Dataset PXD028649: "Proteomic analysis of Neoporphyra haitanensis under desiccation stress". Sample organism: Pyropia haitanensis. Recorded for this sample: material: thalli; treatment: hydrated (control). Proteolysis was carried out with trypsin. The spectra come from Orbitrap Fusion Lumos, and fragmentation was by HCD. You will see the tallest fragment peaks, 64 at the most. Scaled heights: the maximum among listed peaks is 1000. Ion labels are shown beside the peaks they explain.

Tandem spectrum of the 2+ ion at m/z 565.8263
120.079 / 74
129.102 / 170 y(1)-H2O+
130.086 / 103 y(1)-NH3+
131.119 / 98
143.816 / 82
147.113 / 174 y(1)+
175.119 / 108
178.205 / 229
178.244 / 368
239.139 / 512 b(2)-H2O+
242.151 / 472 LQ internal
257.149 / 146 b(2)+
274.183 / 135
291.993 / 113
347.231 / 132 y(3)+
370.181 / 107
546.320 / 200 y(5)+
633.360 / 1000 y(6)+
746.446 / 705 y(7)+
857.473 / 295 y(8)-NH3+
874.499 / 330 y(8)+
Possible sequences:
* [+42.0106]-TLQISAQTVK [0.99]
Molecular formula: C49H87N13O17
Precursor mass error: +3.3 ppm
From protein: Multifunctional fusion protein (tsf, M9PRZ8)
Residues: 2-11
Observed mass: 1129.638 Da